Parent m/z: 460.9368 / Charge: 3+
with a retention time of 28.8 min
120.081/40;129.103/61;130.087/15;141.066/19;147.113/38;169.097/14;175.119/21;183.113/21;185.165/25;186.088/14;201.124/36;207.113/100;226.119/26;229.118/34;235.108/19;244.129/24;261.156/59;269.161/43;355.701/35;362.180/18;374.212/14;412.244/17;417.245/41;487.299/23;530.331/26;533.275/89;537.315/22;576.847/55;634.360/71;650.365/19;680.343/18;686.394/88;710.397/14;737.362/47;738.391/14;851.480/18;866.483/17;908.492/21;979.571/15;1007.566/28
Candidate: IDAGRQPLIGVNK (confidence 0.99)
PTMs: none | Chemical formula: C60H105N19O18 | Calculated mass: 1379.7885 Da | Precursor error: +0.1 ppm | Matched intensity: 38% | Cleavages seen: 7 of 12 | From protein: methylmalonyl-CoA mutase (mutB, Q0RFZ8) | Location: 453-465 | Residues the ladder does not order: A3-P7, G10-V11
Matched peaks: y1 +K 147.113, y2 +N 261.156, y4 +GV 417.245, y5 +I 530.331, y11++ 576.847, y12++ +D 634.360, b2 +ID 229.118, b7 738.391, b8 +L 851.480, y1-H2O 129.103, y1-NH3 130.087, y2-NH3 244.129, a2 201.124, a7 710.397

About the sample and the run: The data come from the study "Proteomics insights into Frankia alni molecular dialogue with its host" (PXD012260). organism=Frankia alni ACN14a. Proteins briefly run into SDS-PAGE, excised as a single band, trypsin-digested; peptides analysed by nanoLC-MS/MS on a Q Exactive HF. Recorded for this sample: strain: ACN14a. Cleaved with trypsin.